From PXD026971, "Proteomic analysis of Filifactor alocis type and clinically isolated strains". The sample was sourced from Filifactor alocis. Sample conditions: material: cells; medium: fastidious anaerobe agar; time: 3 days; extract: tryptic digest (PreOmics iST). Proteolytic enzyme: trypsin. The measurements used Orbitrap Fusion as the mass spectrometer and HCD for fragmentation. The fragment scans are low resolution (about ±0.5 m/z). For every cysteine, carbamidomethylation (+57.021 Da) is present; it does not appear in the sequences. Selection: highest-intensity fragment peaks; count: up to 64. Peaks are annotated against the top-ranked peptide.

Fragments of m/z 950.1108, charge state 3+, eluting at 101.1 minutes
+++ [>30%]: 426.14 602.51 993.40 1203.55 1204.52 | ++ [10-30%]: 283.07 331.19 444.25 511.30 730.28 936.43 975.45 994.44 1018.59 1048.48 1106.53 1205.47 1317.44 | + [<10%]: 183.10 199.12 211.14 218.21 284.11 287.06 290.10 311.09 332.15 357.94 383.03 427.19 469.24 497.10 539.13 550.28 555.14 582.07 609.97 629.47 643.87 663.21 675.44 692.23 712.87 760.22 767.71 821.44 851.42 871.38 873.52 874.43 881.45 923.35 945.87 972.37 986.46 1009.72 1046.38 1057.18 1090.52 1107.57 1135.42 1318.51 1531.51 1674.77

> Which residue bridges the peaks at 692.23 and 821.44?
With a residue mass of 129.04, glutamate (E) matches the gap of 129.21.

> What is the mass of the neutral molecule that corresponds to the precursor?
Multiplying (m/z − 1.00728) by 3 gives a neutral mass of 2847.311 Da.

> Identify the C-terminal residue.
Lysine, i.e. K.

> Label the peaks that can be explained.
1203.55: y11+, 993.40: y9+, 602.51: y11++, 1204.52: y11+ M+1, 426.14: b3+, 1106.53: y10+, 331.19: y3+, 994.44: y9+ M+1, 283.07: a2+, 975.45: y18++ or y9-H2O+, 936.43: y8+, 444.25: y4+, 692.23: y6+, 311.09: b2+, 539.13: b4+, 497.10: y9++, 1107.57: y10+ M+1, 1531.51: b13+, 821.44: y7+, 1046.38: b8+, 218.21: y2+, 1674.77: y16+, 675.44: y6-NH3+

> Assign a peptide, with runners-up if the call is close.
FYDIACEFQDGNANPIGDETFIIAK, very strong, 99%

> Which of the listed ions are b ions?
b2, b3, b4, b8 and b13.

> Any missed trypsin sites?
The peptide contains none.